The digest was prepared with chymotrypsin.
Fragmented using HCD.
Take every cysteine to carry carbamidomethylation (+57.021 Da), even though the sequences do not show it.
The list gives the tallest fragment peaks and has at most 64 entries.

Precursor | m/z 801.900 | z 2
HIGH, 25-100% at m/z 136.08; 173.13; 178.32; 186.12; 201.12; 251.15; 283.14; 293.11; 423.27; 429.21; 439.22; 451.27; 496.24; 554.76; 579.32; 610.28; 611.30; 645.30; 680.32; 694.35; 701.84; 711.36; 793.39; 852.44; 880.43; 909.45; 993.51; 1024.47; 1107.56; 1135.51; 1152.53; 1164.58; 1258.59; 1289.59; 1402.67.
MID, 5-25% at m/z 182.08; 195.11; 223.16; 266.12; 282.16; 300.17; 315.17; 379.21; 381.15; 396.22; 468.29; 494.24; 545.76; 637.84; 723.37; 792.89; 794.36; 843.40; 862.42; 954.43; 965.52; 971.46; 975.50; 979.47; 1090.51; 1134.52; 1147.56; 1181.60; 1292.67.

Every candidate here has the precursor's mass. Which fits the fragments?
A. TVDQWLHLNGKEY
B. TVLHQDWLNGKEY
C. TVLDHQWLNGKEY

Candidate B.

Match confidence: almost certain, 99%
Labelled peaks: 136.08 Y immonium | 173.13 a2 | 182.08 y1 | 186.12 int(GK) | 201.12 b2 | 223.16 int(LH-CO) | 251.15 int(LH) | 266.12 int(HQ) | 293.11 y2-H2O | 300.17 int(NGK) | 315.17 int(GKE) | 379.21 int(LHQ) | 381.15 int(HQD) | 423.27 a4 | 429.21 int(NGKE) | 439.22 y3 | 451.27 b4 | 494.24 int(LHQD) | 496.24 y4 | 579.32 b5 | 610.28 y5 | 637.84 b11-H2O++ | 645.30 y10++ | 694.35 b6 | 701.84 y11++ | 711.36 b12++ | 723.37 y6 | 792.89 p-H2O++ | 793.39 p-NH3++ | 852.44 a7 | 862.42 b7-H2O | 880.43 b7 | 909.45 y7 | 965.52 a8 | 975.50 b8-H2O | 993.51 b8 | 1024.47 y8 | 1107.56 b9 | 1134.52 y9-H2O | 1135.51 y9-NH3 | 1147.56 b10-NH3 | 1152.53 y9 | 1164.58 b10 | 1289.59 y10 | 1292.67 b11 | 1402.67 y11